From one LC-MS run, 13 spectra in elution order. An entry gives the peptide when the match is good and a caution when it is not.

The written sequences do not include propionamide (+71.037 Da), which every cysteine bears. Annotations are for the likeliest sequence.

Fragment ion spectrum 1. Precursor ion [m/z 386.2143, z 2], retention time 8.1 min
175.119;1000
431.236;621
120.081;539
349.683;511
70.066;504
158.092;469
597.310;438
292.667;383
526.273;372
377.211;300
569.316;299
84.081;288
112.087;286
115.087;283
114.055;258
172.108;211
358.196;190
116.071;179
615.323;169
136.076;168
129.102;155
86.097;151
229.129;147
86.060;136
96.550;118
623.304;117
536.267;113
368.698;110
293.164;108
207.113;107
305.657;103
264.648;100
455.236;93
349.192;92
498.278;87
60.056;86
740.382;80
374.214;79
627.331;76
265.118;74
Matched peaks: 175.12 = y1, 374.21 = y3, 431.24 = y4, 264.65 = y5++, 615.32 = y6, 526.27 = b5, 597.31 = b6, 158.09 = y1-NH3, 229.13 = y2-NH3, 498.28 = a5, 569.32 = a6, 377.21 = parent-H2O++, 70.07 = imm(P), 112.09 = imm(R-NH3)
Possible peptides:
  RSPGQAR (prob. 0.95)

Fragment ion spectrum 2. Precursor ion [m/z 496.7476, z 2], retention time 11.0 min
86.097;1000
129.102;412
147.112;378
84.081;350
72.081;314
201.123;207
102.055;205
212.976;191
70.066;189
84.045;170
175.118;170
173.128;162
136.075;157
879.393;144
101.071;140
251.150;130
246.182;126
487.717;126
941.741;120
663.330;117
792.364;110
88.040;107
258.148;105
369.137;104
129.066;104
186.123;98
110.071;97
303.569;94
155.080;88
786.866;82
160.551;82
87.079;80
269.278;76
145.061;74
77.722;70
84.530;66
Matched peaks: 147.11 = y1, 246.18 = y2, 663.33 = y6, 792.36 = y7, 879.39 = y8, 201.12 = b2, 129.10 = y1-H2O, 173.13 = a2, 72.08 = imm(V), 84.05 = imm(E-H2O), 84.08 = imm(K-NH3), 86.10 = imm(L/I), 102.06 = imm(E)
Possible peptides:
  LSENSSEVK (prob. 0.90)

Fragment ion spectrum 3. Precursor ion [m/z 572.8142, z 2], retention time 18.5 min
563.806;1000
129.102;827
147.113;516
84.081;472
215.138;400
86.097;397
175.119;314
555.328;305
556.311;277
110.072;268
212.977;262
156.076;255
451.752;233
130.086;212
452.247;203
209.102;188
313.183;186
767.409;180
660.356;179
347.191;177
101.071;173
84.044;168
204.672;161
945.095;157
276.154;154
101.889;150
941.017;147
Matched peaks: no ion series assigned
Possible peptides: not identified

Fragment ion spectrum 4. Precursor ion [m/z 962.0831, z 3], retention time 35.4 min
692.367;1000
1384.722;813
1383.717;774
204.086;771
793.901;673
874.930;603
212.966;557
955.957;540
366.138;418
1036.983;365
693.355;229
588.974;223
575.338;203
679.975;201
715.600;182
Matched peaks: no ion series assigned
Possible peptides: unassigned

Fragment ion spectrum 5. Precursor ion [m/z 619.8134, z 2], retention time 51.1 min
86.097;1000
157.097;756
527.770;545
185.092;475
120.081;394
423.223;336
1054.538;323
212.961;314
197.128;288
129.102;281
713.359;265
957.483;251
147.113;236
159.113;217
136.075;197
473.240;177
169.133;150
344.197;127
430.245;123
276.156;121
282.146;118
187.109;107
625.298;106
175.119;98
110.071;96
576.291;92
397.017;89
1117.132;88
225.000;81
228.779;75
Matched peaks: 147.11 = y1, 430.25 = y3, 713.36 = y6, 957.48 = y8, 1054.54 = y9, 527.77 = y9++, 576.29 = y10++, 185.09 = b2, 282.15 = b3, 129.10 = y1-H2O, 157.10 = a2, 625.30 = internal PPFPGE, 120.08 = imm(F)
Possible peptides:
  SPPPFPGEPWK (prob. 0.95)

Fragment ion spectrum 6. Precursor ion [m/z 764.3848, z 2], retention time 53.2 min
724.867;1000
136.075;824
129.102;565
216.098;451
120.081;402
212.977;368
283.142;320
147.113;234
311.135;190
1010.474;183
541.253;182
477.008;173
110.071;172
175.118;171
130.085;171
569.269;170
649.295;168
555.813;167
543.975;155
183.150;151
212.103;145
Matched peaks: no ion series assigned
Possible peptides: no peptide assigned

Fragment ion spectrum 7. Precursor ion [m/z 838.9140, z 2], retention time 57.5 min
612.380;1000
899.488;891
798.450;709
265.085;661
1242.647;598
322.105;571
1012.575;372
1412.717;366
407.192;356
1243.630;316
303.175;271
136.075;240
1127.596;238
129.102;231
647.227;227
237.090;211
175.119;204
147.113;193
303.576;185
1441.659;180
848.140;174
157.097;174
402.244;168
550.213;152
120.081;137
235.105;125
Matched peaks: no ion series assigned
Possible peptides: unassigned

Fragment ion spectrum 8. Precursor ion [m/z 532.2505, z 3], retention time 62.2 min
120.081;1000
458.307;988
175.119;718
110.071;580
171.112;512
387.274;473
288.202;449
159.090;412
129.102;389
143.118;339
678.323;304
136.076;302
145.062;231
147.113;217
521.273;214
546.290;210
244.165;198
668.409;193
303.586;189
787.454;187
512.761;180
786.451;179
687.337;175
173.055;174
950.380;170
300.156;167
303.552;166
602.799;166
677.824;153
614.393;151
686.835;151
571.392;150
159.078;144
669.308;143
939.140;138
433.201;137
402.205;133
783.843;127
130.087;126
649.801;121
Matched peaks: 175.12 = y1, 433.20 = y3, 546.29 = y4, 950.38 = b7, 120.08 = imm(F), 159.09 = imm(W)
Possible peptides:
  KWDEFEDVLEER (prob. 0.75)
  anything else (prob. 0.25)

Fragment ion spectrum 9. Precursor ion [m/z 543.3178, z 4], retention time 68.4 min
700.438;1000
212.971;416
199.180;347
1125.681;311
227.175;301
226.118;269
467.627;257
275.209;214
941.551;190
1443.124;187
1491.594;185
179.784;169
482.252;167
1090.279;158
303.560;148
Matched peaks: 275.21 = y2, 700.44 = y12++, 227.18 = b2, 199.18 = a2, 226.12 = internal PQ
Possible peptides:
  ILEDNSVPQVKDIIFAIKK (prob. 0.60)
  anything else (prob. 0.40)

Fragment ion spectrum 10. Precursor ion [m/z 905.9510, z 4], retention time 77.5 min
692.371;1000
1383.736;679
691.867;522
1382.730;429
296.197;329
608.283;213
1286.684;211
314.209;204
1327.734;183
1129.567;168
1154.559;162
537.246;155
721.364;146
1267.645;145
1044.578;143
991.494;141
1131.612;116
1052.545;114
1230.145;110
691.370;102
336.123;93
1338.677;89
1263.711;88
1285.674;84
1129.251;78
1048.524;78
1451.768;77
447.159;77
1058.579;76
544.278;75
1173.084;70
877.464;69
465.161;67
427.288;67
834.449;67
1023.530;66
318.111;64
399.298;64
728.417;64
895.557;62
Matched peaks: no ion series assigned
Possible peptides: unassigned

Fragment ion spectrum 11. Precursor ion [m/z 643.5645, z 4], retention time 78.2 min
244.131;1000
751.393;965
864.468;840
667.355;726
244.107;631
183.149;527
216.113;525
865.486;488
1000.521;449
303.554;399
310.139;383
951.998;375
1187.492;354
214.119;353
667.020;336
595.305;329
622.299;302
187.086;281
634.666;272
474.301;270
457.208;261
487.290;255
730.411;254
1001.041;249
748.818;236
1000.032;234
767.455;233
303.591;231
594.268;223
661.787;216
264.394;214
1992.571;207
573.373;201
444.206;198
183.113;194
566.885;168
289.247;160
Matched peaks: no ion series assigned
Possible peptides: unassigned

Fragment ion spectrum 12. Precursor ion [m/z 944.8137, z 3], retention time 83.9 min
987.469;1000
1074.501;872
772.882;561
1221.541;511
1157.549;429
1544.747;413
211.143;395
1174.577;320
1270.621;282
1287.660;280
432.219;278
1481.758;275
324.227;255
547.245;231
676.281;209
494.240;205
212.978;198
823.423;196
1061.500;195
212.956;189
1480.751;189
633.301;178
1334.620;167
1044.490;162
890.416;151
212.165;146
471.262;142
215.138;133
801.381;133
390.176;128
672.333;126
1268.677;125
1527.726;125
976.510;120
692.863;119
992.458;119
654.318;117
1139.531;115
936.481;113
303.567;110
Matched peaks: no ion series assigned
Possible peptides: unidentified

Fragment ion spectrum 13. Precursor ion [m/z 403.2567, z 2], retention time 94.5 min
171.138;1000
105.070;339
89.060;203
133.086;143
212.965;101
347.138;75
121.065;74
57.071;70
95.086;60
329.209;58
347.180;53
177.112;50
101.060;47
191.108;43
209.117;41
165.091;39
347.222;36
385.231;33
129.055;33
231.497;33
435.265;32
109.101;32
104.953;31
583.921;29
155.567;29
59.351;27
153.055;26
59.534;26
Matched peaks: no ion series assigned
Possible peptides: unknown

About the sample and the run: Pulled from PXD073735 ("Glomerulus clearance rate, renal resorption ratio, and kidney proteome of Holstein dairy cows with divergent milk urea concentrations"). Sample organism: Bos taurus. Proteins were proteolysed with trypsin. What were the spectra measured on? Q Exactive HF.